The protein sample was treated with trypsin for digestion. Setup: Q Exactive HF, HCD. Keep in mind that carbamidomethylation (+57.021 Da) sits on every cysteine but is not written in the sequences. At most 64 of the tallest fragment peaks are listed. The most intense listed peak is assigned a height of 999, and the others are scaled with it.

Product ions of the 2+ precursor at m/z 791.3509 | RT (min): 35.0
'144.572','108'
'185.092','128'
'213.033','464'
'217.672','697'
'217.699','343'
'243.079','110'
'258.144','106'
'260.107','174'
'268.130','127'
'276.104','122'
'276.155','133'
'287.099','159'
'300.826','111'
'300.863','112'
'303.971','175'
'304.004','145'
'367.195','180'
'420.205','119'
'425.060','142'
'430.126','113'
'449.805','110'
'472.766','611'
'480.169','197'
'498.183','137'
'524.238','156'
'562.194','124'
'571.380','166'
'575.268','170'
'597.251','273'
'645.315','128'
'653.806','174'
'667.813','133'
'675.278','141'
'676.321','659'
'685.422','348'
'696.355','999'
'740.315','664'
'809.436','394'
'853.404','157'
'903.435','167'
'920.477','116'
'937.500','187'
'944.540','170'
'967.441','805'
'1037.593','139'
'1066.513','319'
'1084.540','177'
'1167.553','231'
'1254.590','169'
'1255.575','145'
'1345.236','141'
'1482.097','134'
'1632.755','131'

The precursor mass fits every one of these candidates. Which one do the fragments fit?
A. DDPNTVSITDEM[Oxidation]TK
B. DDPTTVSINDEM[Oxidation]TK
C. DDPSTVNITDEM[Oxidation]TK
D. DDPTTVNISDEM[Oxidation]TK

C, peptide DDPSTVNITDEM[Oxidation]TK.

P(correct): 99%
What each peak is: y8 = 967.441; y6 = 740.315; y12(2+) = 676.321; y9 = 1066.513; b6-18 = 597.251; y10 = 1167.553; y10-18(2+) = 575.268; y11 = 1254.590; y7 = 853.404; y4 = 524.238; b5-18 = 498.183; y12-17(2+) = 667.813